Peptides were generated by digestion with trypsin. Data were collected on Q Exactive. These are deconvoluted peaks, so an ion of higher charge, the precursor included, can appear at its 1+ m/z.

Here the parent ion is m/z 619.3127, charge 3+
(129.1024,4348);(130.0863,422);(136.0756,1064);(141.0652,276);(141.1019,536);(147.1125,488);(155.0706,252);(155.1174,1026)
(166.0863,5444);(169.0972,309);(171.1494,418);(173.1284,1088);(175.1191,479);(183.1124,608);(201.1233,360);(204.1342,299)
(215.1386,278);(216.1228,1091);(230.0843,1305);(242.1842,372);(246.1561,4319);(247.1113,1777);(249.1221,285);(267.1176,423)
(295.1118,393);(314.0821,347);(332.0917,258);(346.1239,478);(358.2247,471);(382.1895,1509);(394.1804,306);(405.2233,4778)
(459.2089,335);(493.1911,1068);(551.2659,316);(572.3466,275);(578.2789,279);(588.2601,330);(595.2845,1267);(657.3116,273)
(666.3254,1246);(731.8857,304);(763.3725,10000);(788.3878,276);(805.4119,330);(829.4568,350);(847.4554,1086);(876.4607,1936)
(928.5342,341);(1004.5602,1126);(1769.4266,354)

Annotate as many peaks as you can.
m/z 141.1019: internal PA-CO
m/z 169.0972: internal PA
m/z 175.1191: y1+
m/z 183.1124: b2-CH4SO+
m/z 242.1842: internal LK
m/z 246.1561: y2+
m/z 247.1113: b2+
m/z 249.1221: internal FT
m/z 267.1176: internal M[Oxidation]F-CO
m/z 295.1118: internal M[Oxidation]F
m/z 346.1239: internal TED
m/z 382.1895: y7++
m/z 394.1804: b3+
m/z 459.2089: internal TEDL
m/z 493.1911: internal FTED
m/z 595.2845: y5+
m/z 666.3254: y6+
m/z 731.8857: y13++
m/z 763.3725: y7+
m/z 788.3878: b7-CH4SO+
m/z 805.4119: y14++
m/z 876.4607: y8+
m/z 1004.5602: y9+

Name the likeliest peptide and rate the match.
{"VM[Oxidation]FTEDLKLPASFDAR": "very strong"}

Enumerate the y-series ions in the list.
y1, y2, y5, y6, y7, y8, y9, y13 and y14.